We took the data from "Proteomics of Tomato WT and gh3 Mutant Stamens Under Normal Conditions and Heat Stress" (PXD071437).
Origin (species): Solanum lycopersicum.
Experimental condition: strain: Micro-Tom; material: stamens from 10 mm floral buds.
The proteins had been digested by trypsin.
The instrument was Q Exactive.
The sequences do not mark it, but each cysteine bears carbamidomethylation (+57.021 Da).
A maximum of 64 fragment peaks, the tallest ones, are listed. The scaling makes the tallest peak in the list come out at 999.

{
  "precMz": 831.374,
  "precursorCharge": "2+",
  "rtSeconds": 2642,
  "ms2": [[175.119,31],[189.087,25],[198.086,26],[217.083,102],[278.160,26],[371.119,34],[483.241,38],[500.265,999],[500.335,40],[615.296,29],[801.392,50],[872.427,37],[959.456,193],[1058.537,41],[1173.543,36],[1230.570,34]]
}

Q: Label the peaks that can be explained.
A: y1 at 175.119; y4 at 500.265; y5 at 615.296; y7 at 801.392; y8 at 872.427; y9 at 959.456; y10 at 1058.537; y11 at 1173.543; y12 at 1230.570; b2 at 217.083; y4-NH3 at 483.241; a2 at 189.087

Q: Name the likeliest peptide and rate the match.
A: SETNGDVSASVDPPMR (prob. 99%)

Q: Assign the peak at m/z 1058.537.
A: m/z 1058.537 represents y10, namely the last 10 residues (VSASVDPPMR), charge 1+.

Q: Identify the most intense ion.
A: At m/z 500.265: y4, corresponding to the last 4 residues (PPMR), charge 1+.